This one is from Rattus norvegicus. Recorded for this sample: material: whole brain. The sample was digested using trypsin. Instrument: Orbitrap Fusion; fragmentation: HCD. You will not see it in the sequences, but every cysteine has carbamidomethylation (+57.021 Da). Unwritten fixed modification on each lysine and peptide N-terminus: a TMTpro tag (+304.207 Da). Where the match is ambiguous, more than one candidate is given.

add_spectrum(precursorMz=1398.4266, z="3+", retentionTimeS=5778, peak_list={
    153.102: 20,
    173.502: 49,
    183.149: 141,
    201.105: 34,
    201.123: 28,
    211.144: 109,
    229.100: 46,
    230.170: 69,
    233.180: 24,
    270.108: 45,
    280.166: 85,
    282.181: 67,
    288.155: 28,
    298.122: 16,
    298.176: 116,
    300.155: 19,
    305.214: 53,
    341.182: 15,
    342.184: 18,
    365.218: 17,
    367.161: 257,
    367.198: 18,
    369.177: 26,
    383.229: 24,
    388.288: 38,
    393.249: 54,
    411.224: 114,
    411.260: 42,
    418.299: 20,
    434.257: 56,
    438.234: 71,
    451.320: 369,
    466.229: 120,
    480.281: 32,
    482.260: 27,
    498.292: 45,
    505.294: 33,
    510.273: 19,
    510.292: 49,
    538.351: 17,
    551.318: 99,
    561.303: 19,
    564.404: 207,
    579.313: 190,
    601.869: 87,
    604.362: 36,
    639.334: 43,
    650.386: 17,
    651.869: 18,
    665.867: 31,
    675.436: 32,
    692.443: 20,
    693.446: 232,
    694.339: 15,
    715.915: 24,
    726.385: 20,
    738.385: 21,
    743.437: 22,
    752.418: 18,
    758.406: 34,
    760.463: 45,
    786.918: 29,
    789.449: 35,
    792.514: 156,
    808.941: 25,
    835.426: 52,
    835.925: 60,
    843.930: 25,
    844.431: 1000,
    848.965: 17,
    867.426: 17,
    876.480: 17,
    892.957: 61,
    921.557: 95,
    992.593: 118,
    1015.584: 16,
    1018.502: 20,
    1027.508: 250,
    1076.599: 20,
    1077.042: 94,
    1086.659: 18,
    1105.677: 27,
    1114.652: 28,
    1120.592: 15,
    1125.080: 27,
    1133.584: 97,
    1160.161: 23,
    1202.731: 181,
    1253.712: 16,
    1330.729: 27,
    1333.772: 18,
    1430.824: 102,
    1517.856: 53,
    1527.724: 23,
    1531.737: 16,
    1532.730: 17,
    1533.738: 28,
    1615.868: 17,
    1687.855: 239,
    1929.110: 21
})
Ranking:
#1 EAVRPSAVSEGQGDPPGDVLPISLSPMPLAEVELK 99%
Monoisotopic mass: 4192.2587 Da
Error: -0.2 ppm
Protein: GRIP1-associated protein 1 (Gripap1, Q9JHZ4)
Organism: Rattus norvegicus
Neutral mass: 4192.258 Da
Order taken from the database: P5-A7, S9-E10, G11-Q12, P16-D18, P21-L24
Fragment assignments: y1 (451.32), y2 (564.40), y3 (693.45), y4 (792.51), y5 (921.56), y6 (992.59), y7 (1105.68), y8 (1202.73), y8(2+) (601.87), y9 (1333.77), y10 (1430.82), y10(2+) (715.92), y11 (1517.86), y21(2+) (1253.71), b1 (434.26), b2 (505.29), b3 (604.36), b4 (760.46), b7 (1015.58), b8 (1114.65), b10 (1330.73), b10(2+) (665.87), b12(2+) (758.41), b13(2+) (786.92), b14 (1687.86), b14(2+) (844.43), b15(2+) (892.96), b18(2+) (1027.51), b19(2+) (1077.04), b20(2+) (1133.58), y3-18 (675.44), b4-17 (743.44), b14-18(2+) (835.43), b14-17(2+) (835.93), b18-18(2+) (1018.50), b20-17(2+) (1125.08), a8 (1086.66), int(LP-28) (183.15), int(PM-28) (201.11), int(IS) (201.12), int(LP) (211.14), int(PM) (229.10), int(GDP) (270.11), int(PIS-18) (280.17), int(PLA) (282.18), int(SLS) (288.16), int(PIS) (298.18), int(AEV) (300.16), int(MPL) (342.18), int(GDPP) (367.16), int(PGDV) (369.18), int(PLAE) (411.22), int(LPIS) (411.26), int(PPGDV) (466.23), int(PGDVL) (482.26), int(PISLS) (498.29), int(PMPLA) (510.27), int(PLAEV) (510.29), int(PPGDVL) (579.31), int(PLAEVE) (639.33), cleaved tag (305.21)